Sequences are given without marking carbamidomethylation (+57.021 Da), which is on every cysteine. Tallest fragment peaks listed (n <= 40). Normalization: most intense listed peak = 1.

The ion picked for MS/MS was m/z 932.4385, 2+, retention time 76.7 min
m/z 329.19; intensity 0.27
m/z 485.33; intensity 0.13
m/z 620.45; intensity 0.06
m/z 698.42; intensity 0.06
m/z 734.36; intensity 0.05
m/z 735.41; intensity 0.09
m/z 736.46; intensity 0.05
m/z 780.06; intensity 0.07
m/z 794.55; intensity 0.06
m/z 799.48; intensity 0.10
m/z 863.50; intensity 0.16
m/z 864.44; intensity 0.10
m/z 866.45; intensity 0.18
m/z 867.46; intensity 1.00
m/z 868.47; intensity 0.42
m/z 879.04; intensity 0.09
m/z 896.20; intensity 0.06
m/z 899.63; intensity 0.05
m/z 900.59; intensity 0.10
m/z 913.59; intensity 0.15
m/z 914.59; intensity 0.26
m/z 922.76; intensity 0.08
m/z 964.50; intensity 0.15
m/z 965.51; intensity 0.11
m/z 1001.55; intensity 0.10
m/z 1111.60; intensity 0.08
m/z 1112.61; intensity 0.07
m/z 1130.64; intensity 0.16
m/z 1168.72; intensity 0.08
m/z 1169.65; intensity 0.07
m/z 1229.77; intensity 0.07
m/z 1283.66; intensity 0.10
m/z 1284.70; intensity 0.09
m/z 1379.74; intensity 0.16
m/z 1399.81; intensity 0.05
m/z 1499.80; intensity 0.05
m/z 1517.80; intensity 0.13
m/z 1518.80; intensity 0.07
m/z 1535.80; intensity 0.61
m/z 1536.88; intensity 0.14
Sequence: TADM(+15.99)AEVETTTNVGVPGR, 0.90
Modifications: oxidation on M4
Share of listed intensity explained: 45%
Cleavages seen: 8 of 17
Organism: Homo sapiens
Observed mass: 1862.862 Da
Order not fixed by the main ion series: T1-E6, N12-V13, G14-V15, P16-R18
Annotation:
329.19,y_3
485.33,y_5
698.42,y_7
734.36,b_7
780.06,y_15-H2O^2+
799.48,y_8
863.50,b_8
864.44,b_8 M+1
900.59,y_9
964.50,b_9
965.51,b_9 M+1
1001.55,y_10
1130.64,y_11
1229.77,y_12
1379.74,b_13
1517.80,b_15-H2O
1535.80,b_15
1536.88,b_15 M+1

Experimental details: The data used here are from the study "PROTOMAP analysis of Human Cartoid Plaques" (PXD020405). Source species: Homo sapiens. Experimental condition: material: carotid atherosclerotic plaque tissue; clinical group: carotid atherosclerosis; method: SDS-PAGE in-gel tryptic digest, label-free LC-MS/MS; fraction: gel band 2. For digestion, trypsin was used. Acquired with CID fragmentation. Low-resolution MS/MS; allow 0.5 m/z on fragment masses.